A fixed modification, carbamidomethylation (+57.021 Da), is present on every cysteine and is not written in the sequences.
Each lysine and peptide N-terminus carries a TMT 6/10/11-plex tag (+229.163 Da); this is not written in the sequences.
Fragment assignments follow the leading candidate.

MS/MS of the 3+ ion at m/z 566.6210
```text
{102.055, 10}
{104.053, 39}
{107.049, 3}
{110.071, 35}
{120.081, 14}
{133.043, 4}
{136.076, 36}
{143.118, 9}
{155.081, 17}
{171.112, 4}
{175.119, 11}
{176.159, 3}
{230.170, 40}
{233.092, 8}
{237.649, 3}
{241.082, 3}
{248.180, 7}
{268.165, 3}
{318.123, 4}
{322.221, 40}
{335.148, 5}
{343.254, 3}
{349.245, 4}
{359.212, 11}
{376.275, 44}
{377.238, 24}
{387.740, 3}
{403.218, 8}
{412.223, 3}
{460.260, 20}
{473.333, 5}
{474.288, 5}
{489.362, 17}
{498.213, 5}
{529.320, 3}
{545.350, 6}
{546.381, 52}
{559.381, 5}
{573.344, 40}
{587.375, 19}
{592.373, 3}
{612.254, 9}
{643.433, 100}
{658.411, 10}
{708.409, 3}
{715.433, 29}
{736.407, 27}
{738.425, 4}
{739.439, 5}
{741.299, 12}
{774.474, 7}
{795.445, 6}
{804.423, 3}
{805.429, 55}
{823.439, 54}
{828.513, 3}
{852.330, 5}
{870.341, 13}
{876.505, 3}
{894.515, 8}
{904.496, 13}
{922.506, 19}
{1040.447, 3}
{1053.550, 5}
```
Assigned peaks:
y1 +R: 175.119
y2 +C: 335.148
y3 +Y: 498.213
y4 +N: 612.254
y5 +E: 741.299
y6 +E: 870.341
y8 +GL: 1040.447
b1 +F: 377.238
b2 +P: 474.288
b3 +L: 587.375
b4 +A: 658.411
b5 +G: 715.433
b6 +L: 828.513
y2-NH3: 318.123
y6-H2O: 852.330
a1: 349.245
a3: 559.381
E immonium: 102.055
F immonium: 120.081
C(cam) immonium: 133.043
Y immonium: 136.076
intact tag: 230.170
Peptide candidates: {"FPLAGLEENYCR": "99%"}
Modified residues: only the fixed ones
Share of listed intensity explained: 28%
Cleavages seen: 11 of 11
Organism: Bos taurus
Stretches of unproven order: none
Further peaks fit a co-eluting peptide: ETLYSVMPGLK (3+), giving y1 376.275, b2 460.260, y2 489.362, y3 546.381, b3 573.344, y4 643.433, b4 736.407, y5 774.474, b5 823.439, b6 922.506, b7 1053.550

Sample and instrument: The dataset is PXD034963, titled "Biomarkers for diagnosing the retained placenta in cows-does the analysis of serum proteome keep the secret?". The specimen is from Bos taurus. The sample: material: serum; time: 12-24 h after calving; mixed groups: retained placenta and physiologic puerperium samples plus pooled internal standard. Proteins were digested with trypsin. Spectrometer: Q Exactive.